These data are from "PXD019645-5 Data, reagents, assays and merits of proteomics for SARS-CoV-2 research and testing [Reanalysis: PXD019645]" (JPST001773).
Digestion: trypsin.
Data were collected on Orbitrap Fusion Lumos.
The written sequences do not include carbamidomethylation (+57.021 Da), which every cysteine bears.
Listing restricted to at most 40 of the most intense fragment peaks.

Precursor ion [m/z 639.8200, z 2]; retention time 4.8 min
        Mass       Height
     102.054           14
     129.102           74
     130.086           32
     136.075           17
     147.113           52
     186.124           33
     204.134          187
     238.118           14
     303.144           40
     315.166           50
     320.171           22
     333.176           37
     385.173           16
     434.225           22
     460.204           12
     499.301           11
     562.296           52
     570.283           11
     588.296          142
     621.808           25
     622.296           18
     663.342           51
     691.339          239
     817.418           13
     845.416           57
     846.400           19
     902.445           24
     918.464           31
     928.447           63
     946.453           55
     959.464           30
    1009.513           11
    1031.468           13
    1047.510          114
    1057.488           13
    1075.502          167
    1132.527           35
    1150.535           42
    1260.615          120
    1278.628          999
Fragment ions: 102.054 is imm(E); 129.102 is y1-H2O; 130.086 is y1-NH3; 136.075 is imm(Y); 147.113 is y1; 186.124 is y2-H2O; 204.134 is y2; 303.144 is b2-NH3; 315.166 is y3-H2O; 320.171 is b2; 333.176 is y3; 385.173 is int EPGT; 434.225 is y4; 562.296 is b4; 570.283 is y6-H2O; 588.296 is y6; 663.342 is a5; 691.339 is b5; 817.418 is a7; 845.416 is b7; 918.464 is a8; 928.447 is b8-H2O; 946.453 is b8; 959.464 is y9; 1047.510 is a9; 1057.488 is b9-H2O; 1075.502 is b9; 1132.527 is b10; 1278.628 is precursor
What it could be:
- YRLEEPGTEGK (0.99)
Elemental formula: C55H87N15O20 | Precursor mass error: +0.2 ppm | Matched intensity: 90% | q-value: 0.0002